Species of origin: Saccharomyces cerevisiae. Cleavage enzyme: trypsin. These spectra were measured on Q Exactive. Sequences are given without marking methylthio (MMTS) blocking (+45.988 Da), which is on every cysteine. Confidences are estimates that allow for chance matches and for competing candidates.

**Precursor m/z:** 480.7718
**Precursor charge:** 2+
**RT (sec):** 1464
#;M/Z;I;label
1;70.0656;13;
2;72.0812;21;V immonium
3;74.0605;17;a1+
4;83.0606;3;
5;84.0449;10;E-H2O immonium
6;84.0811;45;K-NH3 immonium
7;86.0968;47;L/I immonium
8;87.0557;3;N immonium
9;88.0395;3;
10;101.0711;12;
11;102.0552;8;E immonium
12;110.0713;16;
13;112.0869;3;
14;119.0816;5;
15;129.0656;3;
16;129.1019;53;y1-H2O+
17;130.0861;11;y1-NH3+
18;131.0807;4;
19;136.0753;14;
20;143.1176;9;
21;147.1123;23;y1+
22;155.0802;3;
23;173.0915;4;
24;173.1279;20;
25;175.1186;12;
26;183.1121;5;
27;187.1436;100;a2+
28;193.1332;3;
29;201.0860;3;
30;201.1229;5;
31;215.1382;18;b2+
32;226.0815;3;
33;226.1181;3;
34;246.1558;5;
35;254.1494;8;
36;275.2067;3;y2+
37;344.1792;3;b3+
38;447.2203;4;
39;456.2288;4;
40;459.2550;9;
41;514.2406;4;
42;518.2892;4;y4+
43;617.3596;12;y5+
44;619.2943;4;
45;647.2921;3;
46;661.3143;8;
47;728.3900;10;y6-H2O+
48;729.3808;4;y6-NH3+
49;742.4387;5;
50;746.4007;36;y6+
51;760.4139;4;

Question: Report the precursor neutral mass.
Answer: A neutral mass of 959.529 Da follows from (m/z − 1.00728) × 2.

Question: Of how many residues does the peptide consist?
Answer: Number of residues: 8.

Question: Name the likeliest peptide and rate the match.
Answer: TIEVENKK
Confidence: 0.99

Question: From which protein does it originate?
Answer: GTP-binding protein YPT32/YPT11 (YPT32, P51996), residues 54 to 61.

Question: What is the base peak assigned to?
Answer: Identity of m/z 187.1436: a2+ - the first 2 residues (TI), charge 1+, minus CO.

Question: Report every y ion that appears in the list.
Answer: y1, y2, y4, y5 and y6.